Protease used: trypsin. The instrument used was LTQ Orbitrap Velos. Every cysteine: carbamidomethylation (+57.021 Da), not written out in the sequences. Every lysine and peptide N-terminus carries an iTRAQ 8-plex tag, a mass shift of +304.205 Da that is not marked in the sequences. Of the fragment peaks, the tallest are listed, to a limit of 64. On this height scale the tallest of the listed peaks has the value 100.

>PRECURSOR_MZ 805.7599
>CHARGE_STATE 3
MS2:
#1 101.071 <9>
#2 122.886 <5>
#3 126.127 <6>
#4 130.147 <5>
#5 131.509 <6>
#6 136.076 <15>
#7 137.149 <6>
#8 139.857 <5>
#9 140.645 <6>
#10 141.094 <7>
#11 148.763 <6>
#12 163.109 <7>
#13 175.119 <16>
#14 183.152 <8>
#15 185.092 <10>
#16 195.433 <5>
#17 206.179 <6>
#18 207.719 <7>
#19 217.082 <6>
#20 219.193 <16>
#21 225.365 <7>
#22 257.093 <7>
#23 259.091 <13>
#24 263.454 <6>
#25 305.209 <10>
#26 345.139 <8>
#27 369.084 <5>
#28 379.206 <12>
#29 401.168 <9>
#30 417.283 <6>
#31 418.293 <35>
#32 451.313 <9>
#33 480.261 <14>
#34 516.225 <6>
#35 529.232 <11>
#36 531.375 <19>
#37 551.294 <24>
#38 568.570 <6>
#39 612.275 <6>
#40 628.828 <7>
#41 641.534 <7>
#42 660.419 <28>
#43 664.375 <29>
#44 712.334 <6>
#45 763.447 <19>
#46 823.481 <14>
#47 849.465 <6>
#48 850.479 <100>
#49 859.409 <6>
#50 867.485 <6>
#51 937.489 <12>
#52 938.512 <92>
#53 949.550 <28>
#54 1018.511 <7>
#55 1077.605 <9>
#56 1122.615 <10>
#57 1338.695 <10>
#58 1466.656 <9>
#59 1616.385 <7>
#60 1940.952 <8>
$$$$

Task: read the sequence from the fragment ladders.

The uncharged mass of the precursor at m/z 805.7599 (3+) is 2414.258 Da.

For the y series, read from the C-terminus and start from water plus a proton (19.018):
y1 175.119: +156.101 = R
y3 379.206: +204.087 = a gap that may be F + G (this step gives no order)
y4 480.261: +101.055 = T
y5 551.294: +71.033 = A
y6 664.375: +113.081 = L/I
y7 763.447: +99.072 = V
y8 850.479: +87.032 = S
y9 949.550: +99.071 = V
y10 1077.605: +128.055 = Q
Between the last y ion and the whole peptide (MH+): 1337.66 = an unread stretch

b series (read from the N-terminus; start 1.007, a proton):
b1 418.293: +417.286 = L/I with the terminal +304.21
b2 531.375: +113.082 = L/I
b3 660.419: +129.044 = E
b4 823.481: +163.062 = Y
b5 938.512: +115.031 = D
b7 1122.615: +184.103 = a gap that may be A + L/I, or P + S (this step gives no order)
b9 1338.695: +216.080 = a gap that may be D + T, or E + S (this step gives no order)

That gives LLEYD(184.103 Da)(216.080 Da)QVSVLAT(204.087 Da)R; these steps do not settle the rest. Each L may be isoleucine.

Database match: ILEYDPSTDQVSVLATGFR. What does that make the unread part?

184.103: PS, 184.085 by calculation
216.080: TD, 216.075 by calculation
204.087: GF, 204.090 by calculation
Its calculated mass is 2414.264 Da, and the precursor gives 2414.258.

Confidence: 99%
Matched peaks:
* 101.071 = Imm-Q
* 136.076 = Imm-Y
* 175.119 = y1
* 185.092 = internal-PS
* 217.082 = internal-TD
* 345.139 = internal-TDQ
* 379.206 = y3
* 401.168 = internal-DPST
* 418.293 = b1
* 480.261 = y4
* 531.375 = b2
* 551.294 = y5
* 660.419 = b3
* 664.375 = y6
* 763.447 = y7
* 823.481 = b4
* 850.479 = y8
* 938.512 = b5
* 949.550 = y9
* 1077.605 = y10
* 1122.615 = b7
* 1338.695 = b9